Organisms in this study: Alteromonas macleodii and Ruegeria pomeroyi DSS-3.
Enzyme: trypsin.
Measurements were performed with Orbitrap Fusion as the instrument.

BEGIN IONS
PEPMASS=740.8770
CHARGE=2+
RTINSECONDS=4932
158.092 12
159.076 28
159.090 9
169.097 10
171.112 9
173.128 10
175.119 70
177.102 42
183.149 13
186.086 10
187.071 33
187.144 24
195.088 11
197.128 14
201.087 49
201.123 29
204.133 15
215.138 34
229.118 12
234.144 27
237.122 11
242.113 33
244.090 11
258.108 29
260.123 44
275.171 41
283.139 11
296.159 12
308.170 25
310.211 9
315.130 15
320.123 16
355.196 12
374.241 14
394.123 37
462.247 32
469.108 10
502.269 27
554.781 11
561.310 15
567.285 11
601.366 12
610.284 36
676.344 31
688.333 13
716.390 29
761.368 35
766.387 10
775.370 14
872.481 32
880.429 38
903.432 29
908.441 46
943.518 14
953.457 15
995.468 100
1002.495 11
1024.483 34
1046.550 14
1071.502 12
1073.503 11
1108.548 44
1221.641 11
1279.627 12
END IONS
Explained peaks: 175.119 y1, 567.285 y5, 761.368 y7, 908.441 y8, 995.468 y9, 1108.548 y10, 554.781 y10^2, 1221.641 y11, 159.076 b2, 260.123 b3, 158.092 y1-17, 242.113 b3-18, 355.196 b4-18
Leading candidate: TGTLLSFGHGYTAR
Probability: 99%
Chemical formula: C66H101N19O20 | Monoisotopic mass: 1479.7470 Da | Cleavages seen: 8 of 13 | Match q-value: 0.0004 | Taxon: Ruegeria pomeroyi | Precursor neutral mass: 1479.739 Da | Order taken from the database: T1-G2, G8-H9, G10-A13